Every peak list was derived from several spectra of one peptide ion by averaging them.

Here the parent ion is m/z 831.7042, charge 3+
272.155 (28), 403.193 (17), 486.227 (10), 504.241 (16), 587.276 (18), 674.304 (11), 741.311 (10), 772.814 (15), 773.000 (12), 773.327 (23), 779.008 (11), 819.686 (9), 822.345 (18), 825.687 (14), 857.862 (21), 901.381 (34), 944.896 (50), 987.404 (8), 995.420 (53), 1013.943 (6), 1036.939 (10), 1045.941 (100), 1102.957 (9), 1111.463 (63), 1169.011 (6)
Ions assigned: 772.814 -> y13^2 | 822.345 -> y14^2 | 857.862 -> y15^2 | 901.381 -> y16^2 | 944.896 -> y17^2 | 995.420 -> y18^2 | 1045.941 -> y19^2 | 1111.463 -> y20^2 | 741.311 -> y20^3 | 779.008 -> y21^3 | 272.155 -> b3 | 403.193 -> b4 | 504.241 -> b5 | 1013.943 -> y19-64^2 | 1036.939 -> y19-18^2 | 1102.957 -> y20-17^2 | 486.227 -> b5-18 | 587.276 -> b6-18 | 674.304 -> b7-18 | 825.687 -> precursor-18^3 | 773.327 -> y13^2 isotope
Candidate: SAIMTTSSAVDNAGNQIM(+15.99)DEEHR [90%]
Mods: oxidation on M18; Chemical formula: C98H161N31O41S2; Theoretical neutral mass: 2492.0908 Da; Share of listed intensity explained: 94%; Cleavages seen: 9 of 22; Stretches of unproven order: S1-A2, D11-R23

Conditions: The material is from Zea mays. The data were collected using CID fragmentation.